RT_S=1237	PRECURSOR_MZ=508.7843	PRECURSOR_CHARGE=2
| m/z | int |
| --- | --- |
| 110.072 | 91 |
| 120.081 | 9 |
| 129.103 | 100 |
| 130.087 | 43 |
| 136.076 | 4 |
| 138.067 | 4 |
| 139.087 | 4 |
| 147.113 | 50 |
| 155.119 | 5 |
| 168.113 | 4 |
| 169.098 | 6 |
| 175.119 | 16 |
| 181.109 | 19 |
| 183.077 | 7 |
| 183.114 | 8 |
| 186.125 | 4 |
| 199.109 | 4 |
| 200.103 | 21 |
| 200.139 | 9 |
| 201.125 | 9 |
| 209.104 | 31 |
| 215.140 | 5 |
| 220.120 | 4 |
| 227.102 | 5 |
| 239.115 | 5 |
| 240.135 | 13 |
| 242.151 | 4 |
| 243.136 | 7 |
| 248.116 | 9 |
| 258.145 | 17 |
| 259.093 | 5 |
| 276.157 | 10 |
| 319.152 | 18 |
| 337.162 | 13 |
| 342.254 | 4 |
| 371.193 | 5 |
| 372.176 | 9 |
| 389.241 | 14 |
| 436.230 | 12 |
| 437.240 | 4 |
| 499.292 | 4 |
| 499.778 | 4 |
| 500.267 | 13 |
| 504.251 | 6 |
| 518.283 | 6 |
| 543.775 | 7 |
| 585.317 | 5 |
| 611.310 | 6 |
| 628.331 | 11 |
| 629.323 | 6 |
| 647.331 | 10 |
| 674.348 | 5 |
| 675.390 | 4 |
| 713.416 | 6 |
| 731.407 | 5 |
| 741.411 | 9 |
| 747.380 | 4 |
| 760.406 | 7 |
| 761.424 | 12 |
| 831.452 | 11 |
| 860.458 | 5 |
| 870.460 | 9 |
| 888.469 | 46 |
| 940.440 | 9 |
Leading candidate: KGAIEELEK
Posterior probability: 99%
Alternatives: none
Modified residues: none
Chemical formula: C44H77N11O16
Calculated monoisotopic mass: 1015.5550 Da
Precursor error: -0.9 ppm
Bonds covered: 8 of 8
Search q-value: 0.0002
Ion assignments:
* 129.10 = y1-H2O+
* 130.09 = y1-NH3+
* 147.11 = y1+
* 168.11 = b2-H2O+
* 169.10 = b2-NH3+
* 186.13 = b2+
* 240.14 = b3-NH3+
* 242.15 = int. GAI
* 258.15 = y2-H2O+
* 276.16 = y2+
* 371.19 = int. GAIE
* 372.18 = int. IEE
* 389.24 = y3+
* 436.23 = y8-NH3++
* 499.29 = b5+
* 499.78 = precursor-H2O++
* 500.27 = precursor-NH3++
* 518.28 = y4+
* 611.31 = b6-NH3+
* 628.33 = b6+
* 629.32 = y5-H2O+
* 647.33 = y5+
* 741.41 = b7+
* 760.41 = y6+
* 831.45 = y7+
* 870.46 = b8+
* 888.47 = y8+

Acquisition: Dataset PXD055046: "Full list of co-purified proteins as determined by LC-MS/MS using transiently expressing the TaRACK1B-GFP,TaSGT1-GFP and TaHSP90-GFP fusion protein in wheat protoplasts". Taxon: Triticum aestivum. Sample conditions: material: protoplasts; genotype: transient expression of TaSGT1-GFP; treatment: bait TaSGT1-GFP; time: 16 h after transfection; extract: immunoprecipitation eluate. Digestion protease: trypsin. Fragmentation by HCD.